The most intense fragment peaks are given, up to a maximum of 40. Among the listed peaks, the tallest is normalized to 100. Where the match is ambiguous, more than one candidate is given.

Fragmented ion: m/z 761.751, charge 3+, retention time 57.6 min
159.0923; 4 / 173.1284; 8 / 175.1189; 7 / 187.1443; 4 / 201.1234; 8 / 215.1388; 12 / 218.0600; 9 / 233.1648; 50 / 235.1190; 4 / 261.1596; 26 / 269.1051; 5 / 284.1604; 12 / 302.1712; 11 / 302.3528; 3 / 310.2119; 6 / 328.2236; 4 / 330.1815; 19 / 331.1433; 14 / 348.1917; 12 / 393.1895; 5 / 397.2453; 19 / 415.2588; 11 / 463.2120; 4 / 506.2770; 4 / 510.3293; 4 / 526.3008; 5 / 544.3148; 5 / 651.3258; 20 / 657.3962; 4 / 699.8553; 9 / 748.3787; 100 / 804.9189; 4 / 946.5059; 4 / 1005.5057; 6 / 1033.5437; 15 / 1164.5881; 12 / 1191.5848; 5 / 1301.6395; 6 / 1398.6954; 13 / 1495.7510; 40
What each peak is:
173.13	int(LS-CO)
175.12	y(1)
187.14	int(LT-CO)
201.12	int(LS)
215.14	int(LT)
233.16	a(2)
235.12	int(PH)
261.16	b(2)
269.11	int(HM)
284.16	int(SLT-H2O)
302.17	int(SLT)
310.21	int(LTL-H2O)
328.22	int(LTL)
330.18	b(3)-H2O
348.19	b(3)
393.19	y(3)
463.21	int(PPHM)
506.28	y(4)
544.31	b(5)-H2O
651.33	y(11)++
657.40	b(6)-H2O
699.86	y(12)++
748.38	y(13)++
804.92	y(14)++
946.51	y(8)
1033.54	y(9)
1164.59	y(10)
1301.64	y(11)
1398.70	y(12)
1495.75	y(13)
Peptide: FLSLTLIPPHMSAQQILSMR (99%)
Modified residues: none; Chemical formula: C103H171N27O27S2; Calculated monoisotopic mass: 2282.2279 Da; Explained intensity: 84%; Organism: Giardia duodenalis; Measured neutral mass: 2282.231 Da

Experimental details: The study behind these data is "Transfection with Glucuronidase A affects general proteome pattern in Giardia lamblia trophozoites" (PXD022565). This one is from Giardia duodenalis assemblage B. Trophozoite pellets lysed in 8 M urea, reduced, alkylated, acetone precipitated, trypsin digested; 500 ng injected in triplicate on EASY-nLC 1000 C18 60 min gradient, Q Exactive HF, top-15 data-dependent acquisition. Recorded for this sample: strain: WBC6; material: trophozoites; genotype: wild type (untransfected); medium: modified TYI-S-33. Proteolysis: trypsin. The instrument in this experiment was Q Exactive HF; ions were fragmented by HCD.